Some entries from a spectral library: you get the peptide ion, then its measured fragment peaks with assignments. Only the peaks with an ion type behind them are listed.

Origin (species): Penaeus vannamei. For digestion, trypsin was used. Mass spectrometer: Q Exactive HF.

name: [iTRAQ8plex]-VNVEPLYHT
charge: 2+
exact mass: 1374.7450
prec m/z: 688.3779
102.055=6 [y1-H2O]
110.072=100 [imm H]
136.076=23 [imm Y]
239.114=14 [y2-H2O]
257.124=17 [y2]
404.275=19 [b1]
518.317=8 [b2]
617.389=8 [b3]
630.326=4 [y5]
746.429=18 [b4]
956.569=8 [b6]
1119.632=5 [b7]
$$$$
Confidence: very strong, 98%

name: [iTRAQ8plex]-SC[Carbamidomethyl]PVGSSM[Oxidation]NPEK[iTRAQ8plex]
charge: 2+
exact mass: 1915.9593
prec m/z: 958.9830
392.238=39 [b1]
451.313=48 [y1]
524.274=20 [a2]
534.258=12 [b2-H2O]
552.270=45 [b2]
677.408=48 [y3]
720.398=13 [a4]
748.388=29 [b4]
805.411=11 [b5]
892.437=8 [b6]
926.983=100 [precursor-CH4SO 2+]
979.462=9 [b7]
1048.547=7 [y7-CH4SO]
1105.564=16 [y8-CH4SO]
1176.546=20 [b9-CH4SO]
1240.552=8 [b9]
1301.693=21 [y10-CH4SO]
1365.688=11 [y10]
1402.645=8 [b11-CH4SO]
1461.720=11 [y11-CH4SO]
$$$$
Confidence: very strong, 99%

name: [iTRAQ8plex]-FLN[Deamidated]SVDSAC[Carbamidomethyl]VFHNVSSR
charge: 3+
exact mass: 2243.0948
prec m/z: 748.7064
110.071=100 [imm H]
133.043=43 [imm C(cam)]
175.119=65 [y1]
349.182=23 [y3]
350.179=31 [y6 2+]
448.253=18 [y4]
452.273=54 [b1]
473.240=39 [y8 2+]
562.291=57 [y5]
565.370=30 [b2]
680.391=34 [b3]
699.352=61 [y6]
767.420=20 [b4]
846.420=74 [y7]
849.470=16 [b5-NH3]
945.494=25 [y8]
981.525=19 [b6]
1105.517=19 [y9]
1139.596=17 [b8]
$$$$
Confidence: very strong, 99%